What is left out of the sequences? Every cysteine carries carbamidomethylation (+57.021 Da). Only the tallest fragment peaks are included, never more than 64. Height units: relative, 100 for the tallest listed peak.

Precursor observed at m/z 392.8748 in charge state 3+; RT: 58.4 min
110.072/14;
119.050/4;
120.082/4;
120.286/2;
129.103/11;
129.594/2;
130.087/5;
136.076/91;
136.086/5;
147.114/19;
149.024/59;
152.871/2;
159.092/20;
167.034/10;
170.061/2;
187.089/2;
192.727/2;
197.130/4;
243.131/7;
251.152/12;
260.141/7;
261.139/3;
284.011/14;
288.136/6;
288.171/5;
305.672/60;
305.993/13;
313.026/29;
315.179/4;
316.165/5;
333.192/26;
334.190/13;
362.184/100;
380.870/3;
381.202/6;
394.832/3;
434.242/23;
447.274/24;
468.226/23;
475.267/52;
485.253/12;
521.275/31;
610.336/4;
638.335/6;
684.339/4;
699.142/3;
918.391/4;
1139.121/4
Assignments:
ion	m/z
y1 +K	147.114
y2 +W	333.192
y3 +T	434.242
y4 +S	521.275
y4^2	261.139
y5 +Y	684.339
y1-H2O	129.103
y1-NH3	130.087
y2-NH3	316.165
b3-H2O	362.184
b4-H2O	475.267
b5-H2O	638.335
internal LH	251.152
internal TW-CO	260.141
internal TW	288.136
imm(H)	110.072
imm(Y)	136.076
imm(W)	159.092
Leading candidate: ELHLYSTWK [secure]
Modifications: none
Elemental formula: C56H81N13O15
Theoretical neutral mass: 1175.5975 Da
Explained intensity: 57%
Backbone bonds with an ion: 5 of 8
Order not shown by the fragments: E1-L4

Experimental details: Species: Homo sapiens. The digestion used trypsin. Precursor fragmentation: HCD.